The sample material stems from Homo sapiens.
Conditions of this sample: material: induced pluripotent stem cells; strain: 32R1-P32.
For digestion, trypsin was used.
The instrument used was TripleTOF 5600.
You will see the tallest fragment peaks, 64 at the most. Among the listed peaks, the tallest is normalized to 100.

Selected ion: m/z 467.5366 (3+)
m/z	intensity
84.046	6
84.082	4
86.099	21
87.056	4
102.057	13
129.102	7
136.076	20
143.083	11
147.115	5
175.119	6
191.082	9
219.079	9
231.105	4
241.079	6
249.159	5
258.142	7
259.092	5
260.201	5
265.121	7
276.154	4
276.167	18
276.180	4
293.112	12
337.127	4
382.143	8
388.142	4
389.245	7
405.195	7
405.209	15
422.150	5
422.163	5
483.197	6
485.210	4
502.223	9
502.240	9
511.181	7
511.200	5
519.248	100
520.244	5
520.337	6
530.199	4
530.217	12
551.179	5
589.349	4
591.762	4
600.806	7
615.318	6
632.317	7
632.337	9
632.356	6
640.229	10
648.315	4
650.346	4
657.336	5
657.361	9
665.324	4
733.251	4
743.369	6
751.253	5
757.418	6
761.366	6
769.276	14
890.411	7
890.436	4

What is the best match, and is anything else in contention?
SMYEEEINETR - secure

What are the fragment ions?
86.099 imm L/I; 87.056 imm N; 136.076 imm Y; 175.119 y1; 191.082 a2; 219.079 b2; 241.079 EE-18 internal; 259.092 EE internal; 265.121 YE-28 internal; 276.167 y2; 293.112 YE internal; 382.143 b3; 405.209 y3; 502.223 y4-17; 511.181 b4; 519.248 y4; 591.762 y9^2+; 615.318 y5-17; 632.337 y5; 640.229 b5; 743.369 y6-18; 751.253 b6-18; 761.366 y6; 769.276 b6; 890.411 y7

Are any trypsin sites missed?
There are none.